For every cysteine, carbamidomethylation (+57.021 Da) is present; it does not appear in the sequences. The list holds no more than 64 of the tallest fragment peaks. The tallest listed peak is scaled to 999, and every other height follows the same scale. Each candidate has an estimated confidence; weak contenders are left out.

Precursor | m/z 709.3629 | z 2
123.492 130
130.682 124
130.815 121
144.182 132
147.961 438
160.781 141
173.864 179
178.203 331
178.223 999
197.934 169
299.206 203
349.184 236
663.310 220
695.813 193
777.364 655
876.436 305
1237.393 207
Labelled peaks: 663.310 -> y5+, 777.364 -> y6+ +N, 876.436 -> y7+ +V
Suggested sequence: LADK(gg)VNSSWQR, 90%
Modified residues: a diglycine remnant of ubiquitin on K4
Error: +0.2 ppm
Explained intensity: 25%
Bond coverage: 3 of 10
Taxon: Homo sapiens
Residues whose order the peaks leave open: L1-K4, S7-R11

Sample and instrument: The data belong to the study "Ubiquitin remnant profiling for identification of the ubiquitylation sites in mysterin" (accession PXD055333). The sample was taken from Homo sapiens. Cleaved with trypsin. Fragmentation by HCD; spectra measured on Orbitrap Fusion Lumos.